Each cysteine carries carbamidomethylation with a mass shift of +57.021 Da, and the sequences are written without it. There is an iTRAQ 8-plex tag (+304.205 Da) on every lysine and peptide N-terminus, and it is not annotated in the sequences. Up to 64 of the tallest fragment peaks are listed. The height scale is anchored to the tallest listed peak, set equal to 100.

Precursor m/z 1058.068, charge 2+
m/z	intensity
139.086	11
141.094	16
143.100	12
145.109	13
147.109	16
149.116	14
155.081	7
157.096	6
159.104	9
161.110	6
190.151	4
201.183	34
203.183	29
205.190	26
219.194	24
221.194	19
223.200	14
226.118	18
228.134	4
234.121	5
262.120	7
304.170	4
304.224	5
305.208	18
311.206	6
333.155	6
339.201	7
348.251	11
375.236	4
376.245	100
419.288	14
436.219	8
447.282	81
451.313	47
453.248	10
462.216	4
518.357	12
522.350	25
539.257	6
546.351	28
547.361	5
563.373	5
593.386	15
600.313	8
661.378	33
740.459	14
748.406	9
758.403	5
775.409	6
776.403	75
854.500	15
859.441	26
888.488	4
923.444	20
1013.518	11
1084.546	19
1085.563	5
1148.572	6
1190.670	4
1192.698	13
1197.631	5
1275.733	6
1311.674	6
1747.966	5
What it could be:
1. AAVDDM[Oxidation]PGAINFAAK, 0.99
PTMs: oxidation on M6 | Elemental formula: C79[13C]14H151N23[15N]2O28S | Calculated monoisotopic mass: 2114.1291 Da | Explained intensity: 66% | Bonds covered: 12 of 14 | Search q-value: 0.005 | Source protein: Protein fucoxanthin chlorophyll a/c protein (PTTT1_LOCUS15975, A0A8J9X5E0) | Position in protein: 32-46 | Specificity: one end was not made by the enzyme | Residues the ladder does not order: P7-A9
Assigned peaks:
451.313: y1
522.350: y2
593.386: y3
740.459: y4
854.500: y5
1192.698: y9
376.245: b1
447.282: b2
546.351: b3
661.378: b4
776.403: b5
923.444: b6
1148.572: b9
1275.733: y10-CH4SO
758.403: b5-H2O
859.441: b6-CH4SO
1013.518: b8-CH4SO
1084.546: b9-CH4SO
1197.631: b10-CH4SO
1311.674: b11-CH4SO
348.251: a1
419.288: a2
518.357: a3
748.406: a5
155.081: internal PG
226.118: internal PGA
228.134: internal IN
333.155: internal NFA
339.201: internal PGAI
600.313: internal PGAINF
305.208: tag ion

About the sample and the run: The biological material was derived from Phaeodactylum tricornutum. Proteolytic enzyme: trypsin. Instrument = LTQ Orbitrap Velos.